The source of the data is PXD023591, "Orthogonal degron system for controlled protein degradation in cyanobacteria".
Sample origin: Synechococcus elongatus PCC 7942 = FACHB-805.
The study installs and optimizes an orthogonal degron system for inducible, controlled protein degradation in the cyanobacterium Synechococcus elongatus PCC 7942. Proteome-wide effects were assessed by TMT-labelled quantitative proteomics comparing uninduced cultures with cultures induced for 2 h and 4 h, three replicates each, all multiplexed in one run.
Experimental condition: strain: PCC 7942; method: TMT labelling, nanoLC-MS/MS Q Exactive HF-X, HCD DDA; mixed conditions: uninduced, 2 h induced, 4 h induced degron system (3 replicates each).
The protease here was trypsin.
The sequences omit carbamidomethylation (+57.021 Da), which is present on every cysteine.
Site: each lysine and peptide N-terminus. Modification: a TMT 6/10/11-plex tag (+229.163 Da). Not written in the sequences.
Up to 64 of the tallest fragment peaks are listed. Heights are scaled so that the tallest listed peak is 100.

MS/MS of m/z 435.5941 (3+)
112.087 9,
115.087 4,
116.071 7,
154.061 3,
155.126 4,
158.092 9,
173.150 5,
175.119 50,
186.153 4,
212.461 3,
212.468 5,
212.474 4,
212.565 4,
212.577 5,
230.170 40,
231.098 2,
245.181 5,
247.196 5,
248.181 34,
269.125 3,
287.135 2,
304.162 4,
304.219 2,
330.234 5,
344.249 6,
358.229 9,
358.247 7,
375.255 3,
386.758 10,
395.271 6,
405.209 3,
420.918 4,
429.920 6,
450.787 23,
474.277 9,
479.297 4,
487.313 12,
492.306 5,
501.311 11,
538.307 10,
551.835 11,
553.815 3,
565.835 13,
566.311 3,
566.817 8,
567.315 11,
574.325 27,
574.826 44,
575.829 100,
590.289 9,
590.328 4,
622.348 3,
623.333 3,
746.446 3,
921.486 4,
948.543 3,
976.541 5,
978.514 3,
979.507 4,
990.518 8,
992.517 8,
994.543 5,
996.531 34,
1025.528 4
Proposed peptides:
* QKGQTER (confident)
Calculated mass: 1303.7614 Da | Error: -0.7 ppm | Backbone bonds with an ion: 6 of 6 | From protein: Nitrogen regulatory protein P-II (glnB, P0A3F4) | Location: 39-45 | Organism: Synechococcus elongatus | Measured neutral mass: 1303.760 Da | Order not fixed by the main ion series: none
Marked peaks:
| m/z | ion |
|---|---|
| 175.119 | y1 |
| 230.170 | whole tag |
| 450.787 | b4++ |
| 565.835 | b6++ |
| 501.311 | b5++ |
| 386.758 | b3++ |
| 158.092 | y1-NH3 |
| 590.289 | y5 |
| 474.277 | y6++ |
| 358.229 | b1 |
| 112.087 | immonium R-NH3 |
| 358.247 | b2++ |
| 429.920 | parent-NH3+++ |
| 492.306 | b5-H2O++ |
| 330.234 | a1 |
| 304.162 | y2 |
| 405.209 | y3 |
| 287.135 | y2-NH3 |